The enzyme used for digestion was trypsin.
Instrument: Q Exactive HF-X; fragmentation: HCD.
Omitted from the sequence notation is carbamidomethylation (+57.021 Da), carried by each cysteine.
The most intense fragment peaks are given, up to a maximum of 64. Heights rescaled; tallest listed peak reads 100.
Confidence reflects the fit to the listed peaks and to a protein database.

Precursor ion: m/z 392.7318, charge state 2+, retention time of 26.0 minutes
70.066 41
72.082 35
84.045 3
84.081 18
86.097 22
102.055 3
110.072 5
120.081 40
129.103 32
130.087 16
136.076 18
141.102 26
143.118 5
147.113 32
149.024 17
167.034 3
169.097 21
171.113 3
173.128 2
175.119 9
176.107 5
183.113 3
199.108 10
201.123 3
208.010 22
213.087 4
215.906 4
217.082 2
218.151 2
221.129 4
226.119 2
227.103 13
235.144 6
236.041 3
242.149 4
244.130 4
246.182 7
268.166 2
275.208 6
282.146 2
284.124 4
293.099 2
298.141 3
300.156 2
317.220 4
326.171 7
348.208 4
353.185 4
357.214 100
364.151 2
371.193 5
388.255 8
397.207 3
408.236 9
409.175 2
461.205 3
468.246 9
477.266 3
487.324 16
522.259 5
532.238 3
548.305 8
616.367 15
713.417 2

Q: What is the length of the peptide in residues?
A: It contains 8 residues.

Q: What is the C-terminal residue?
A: K (lysine).

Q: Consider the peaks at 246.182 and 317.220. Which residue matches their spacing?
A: The separation is 71.038, consistent with alanine (A) at residue mass 71.037.

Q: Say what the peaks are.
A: [(147.113, "y(1)"), (246.182, "y(2)"), (317.220, "y(3)"), (388.255, "y(4)"), (487.324, "y(5)"), (616.367, "y(6)"), (713.417, "y(7)"), (357.214, "y(7)(2+)"), (169.097, "b(2)"), (298.141, "b(3)"), (397.207, "b(4)"), (468.246, "b(5)"), (129.103, "y(1)-H2O"), (130.087, "y(1)-NH3"), (348.208, "y(7)-H2O(2+)"), (141.102, "a(2)"), (143.118, "internal VA-CO"), (171.113, "internal VA"), (199.108, "internal PE-CO"), (227.103, "internal PE"), (242.149, "internal VAA"), (282.146, "internal EVA-H2O"), (300.156, "internal EVA"), (326.171, "internal PEV"), (371.193, "internal EVAA"), (70.066, "imm. P"), (72.082, "imm. V"), (84.045, "imm. E-H2O"), (84.081, "imm. K-NH3"), (102.055, "imm. E")]

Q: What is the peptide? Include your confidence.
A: APEVAAVK
Posterior probability: 99%
Further peaks fit a co-eluting peptide: FTDPAVASDKK (3+), giving y(2) 275.208, b(3) 364.151, b(4) 461.205, y(4) 477.266, b(5) 532.238, y(5) 548.305